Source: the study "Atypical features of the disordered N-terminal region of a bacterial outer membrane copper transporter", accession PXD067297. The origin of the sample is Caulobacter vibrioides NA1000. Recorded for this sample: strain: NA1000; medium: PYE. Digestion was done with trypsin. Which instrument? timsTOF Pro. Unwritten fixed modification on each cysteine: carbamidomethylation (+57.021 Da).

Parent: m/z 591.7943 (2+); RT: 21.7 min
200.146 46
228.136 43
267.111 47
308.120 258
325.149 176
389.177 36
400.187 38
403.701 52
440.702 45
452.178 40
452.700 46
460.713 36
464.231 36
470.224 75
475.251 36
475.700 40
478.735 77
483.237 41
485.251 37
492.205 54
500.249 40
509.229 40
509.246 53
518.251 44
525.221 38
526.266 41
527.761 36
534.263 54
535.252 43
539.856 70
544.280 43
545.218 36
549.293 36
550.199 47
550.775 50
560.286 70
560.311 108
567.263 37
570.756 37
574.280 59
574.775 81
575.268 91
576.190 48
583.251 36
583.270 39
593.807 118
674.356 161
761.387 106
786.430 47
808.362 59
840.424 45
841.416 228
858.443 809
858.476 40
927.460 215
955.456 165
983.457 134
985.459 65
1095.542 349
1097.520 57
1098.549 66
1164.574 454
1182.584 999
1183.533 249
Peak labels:
560.311	y5
674.356	y6
761.387	y7
858.443	y8
325.149	b3
509.229	b5
840.424	y8-H2O
841.416	y8-NH3
955.456	y9-NH3
527.761	y10-NH3++
308.120	b3-NH3
492.205	b5-NH3
1182.584	parent
Ranking: {"[-17.0265]-QVNPSNTGNIR": 0.90}
Modifications: cyclisation to pyroglutamate on the N-terminus
Calculated mass: 1181.5789 Da
Error: -4.1 ppm
Matched intensity: 46%
Bond coverage: 4 of 10
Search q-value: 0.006
Order not shown by the fragments: Q1-N3, T7-R11